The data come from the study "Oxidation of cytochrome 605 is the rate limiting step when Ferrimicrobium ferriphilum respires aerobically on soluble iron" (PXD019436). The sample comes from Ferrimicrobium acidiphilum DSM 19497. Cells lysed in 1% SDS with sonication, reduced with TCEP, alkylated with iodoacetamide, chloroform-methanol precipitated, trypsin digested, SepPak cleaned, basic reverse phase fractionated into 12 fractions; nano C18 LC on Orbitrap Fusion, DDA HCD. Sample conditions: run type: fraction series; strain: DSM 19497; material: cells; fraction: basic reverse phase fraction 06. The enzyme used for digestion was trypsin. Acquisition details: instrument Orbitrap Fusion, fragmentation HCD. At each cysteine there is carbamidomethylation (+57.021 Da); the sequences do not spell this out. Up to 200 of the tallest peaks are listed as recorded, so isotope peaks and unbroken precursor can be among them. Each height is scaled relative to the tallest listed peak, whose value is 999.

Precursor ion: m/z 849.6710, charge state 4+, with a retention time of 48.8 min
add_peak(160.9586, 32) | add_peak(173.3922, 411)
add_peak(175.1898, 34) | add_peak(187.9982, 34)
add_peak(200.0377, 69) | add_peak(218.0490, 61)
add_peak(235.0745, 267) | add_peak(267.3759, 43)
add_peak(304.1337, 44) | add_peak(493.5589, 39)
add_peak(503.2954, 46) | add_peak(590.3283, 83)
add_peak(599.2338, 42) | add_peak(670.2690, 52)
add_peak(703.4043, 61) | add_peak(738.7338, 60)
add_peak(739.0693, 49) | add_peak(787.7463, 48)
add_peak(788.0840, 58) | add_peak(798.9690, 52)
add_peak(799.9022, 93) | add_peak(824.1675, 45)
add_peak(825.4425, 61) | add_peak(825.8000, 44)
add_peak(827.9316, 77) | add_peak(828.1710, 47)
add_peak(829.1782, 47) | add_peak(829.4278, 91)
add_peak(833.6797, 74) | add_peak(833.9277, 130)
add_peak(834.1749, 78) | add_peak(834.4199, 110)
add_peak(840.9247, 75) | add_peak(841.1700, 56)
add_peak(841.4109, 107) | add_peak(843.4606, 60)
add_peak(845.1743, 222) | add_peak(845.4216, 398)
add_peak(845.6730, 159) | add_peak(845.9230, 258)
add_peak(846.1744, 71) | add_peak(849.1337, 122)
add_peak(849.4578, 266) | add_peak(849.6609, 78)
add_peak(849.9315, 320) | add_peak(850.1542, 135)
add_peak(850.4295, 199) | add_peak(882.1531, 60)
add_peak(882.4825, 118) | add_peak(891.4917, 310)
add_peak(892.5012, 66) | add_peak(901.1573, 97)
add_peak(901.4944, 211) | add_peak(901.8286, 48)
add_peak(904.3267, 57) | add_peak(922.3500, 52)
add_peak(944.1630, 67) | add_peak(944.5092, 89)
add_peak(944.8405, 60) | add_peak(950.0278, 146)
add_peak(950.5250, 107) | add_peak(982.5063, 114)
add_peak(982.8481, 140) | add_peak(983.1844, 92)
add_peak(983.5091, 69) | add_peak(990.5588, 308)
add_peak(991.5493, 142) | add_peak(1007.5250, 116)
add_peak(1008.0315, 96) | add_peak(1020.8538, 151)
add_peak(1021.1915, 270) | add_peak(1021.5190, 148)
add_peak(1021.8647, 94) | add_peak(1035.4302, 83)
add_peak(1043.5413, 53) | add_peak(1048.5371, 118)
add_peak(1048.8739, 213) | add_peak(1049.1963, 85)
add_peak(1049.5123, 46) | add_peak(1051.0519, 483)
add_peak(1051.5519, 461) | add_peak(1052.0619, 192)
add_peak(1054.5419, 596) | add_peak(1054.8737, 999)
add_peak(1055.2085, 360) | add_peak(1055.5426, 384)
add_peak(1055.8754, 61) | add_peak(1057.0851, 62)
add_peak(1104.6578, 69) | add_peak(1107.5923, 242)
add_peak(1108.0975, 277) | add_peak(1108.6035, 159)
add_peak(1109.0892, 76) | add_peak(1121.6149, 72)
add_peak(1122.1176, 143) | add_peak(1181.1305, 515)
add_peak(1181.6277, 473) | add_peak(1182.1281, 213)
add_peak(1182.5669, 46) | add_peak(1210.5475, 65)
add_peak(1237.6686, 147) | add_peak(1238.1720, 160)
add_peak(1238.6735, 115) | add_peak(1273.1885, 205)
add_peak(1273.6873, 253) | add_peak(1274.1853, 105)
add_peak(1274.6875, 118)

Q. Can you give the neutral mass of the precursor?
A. First m/z − 1.00728, then × 4: 3394.655 Da.

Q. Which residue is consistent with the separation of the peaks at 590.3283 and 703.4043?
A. Here the gap is 113.0760, a match for leucine or isoleucine (L/I) with its residue mass of 113.0841.

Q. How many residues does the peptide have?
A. 32 residues in total.

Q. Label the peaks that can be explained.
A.
* 503.2954 = y5
* 590.3283 = y6
* 703.4043 = y7
* 891.4917 = y9
* 990.5588 = y10
* 950.0278 = y18²⁺
* 1007.5250 = y19²⁺
* 1051.0519 = y20²⁺
* 1107.5923 = y21²⁺
* 738.7338 = y21³⁺
* 1181.1305 = y22²⁺
* 787.7463 = y22³⁺
* 1237.6686 = y23²⁺
* 825.4425 = y23³⁺
* 1273.1885 = y24²⁺
* 882.1531 = y25³⁺
* 901.1573 = y26³⁺
* 944.1630 = y27³⁺
* 982.5063 = y28³⁺
* 1020.8538 = y29³⁺
* 1054.5419 = y30³⁺
* 235.0745 = b2
* 922.3500 = b9
* 1035.4302 = b10
* 904.3267 = b9-H2O
* 845.1743 = precursor-H2O⁴⁺
* 845.4216 = precursor-NH3⁴⁺
* 739.0693 = y21³⁺ isotope
* 788.0840 = y22³⁺ isotope
* 845.6730 = precursor-NH3⁴⁺ isotope
* 845.9230 = precursor-NH3⁴⁺ 2nd isotope
* 846.1744 = precursor-NH3⁴⁺ 3rd isotope
* 882.4825 = y25³⁺ isotope
* 892.5012 = y9 isotope
* 901.4944 = y26³⁺ isotope
* 901.8286 = y26³⁺ 2nd isotope
* 950.5250 = y18²⁺ isotope
* 982.8481 = y28³⁺ isotope
* 983.1844 = y28³⁺ 2nd isotope
* 1008.0315 = y19²⁺ isotope
* 1021.1915 = y29³⁺ isotope
* 1021.5190 = y29³⁺ 2nd isotope
* 1051.5519 = y20²⁺ isotope
* 1052.0619 = y20²⁺ 2nd isotope
* 1054.8737 = y30³⁺ isotope
* 1055.2085 = y30³⁺ 2nd isotope
* 1055.5426 = y30³⁺ 3rd isotope
* 1108.0975 = y21²⁺ isotope
* 1108.6035 = y21²⁺ 2nd isotope
* 1181.6277 = y22²⁺ isotope
* 1182.1281 = y22²⁺ 2nd isotope
* 1238.1720 = y23²⁺ isotope
* 1238.6735 = y23²⁺ 2nd isotope
* 1273.6873 = y24²⁺ isotope
* 1274.1853 = y24²⁺ 2nd isotope
* 1274.6875 = y24²⁺ 3rd isotope

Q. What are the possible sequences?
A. SM[+15.9949]TDDEGVAIFISDTSDKLNHLVSTLSTAGVR
How sure: very strong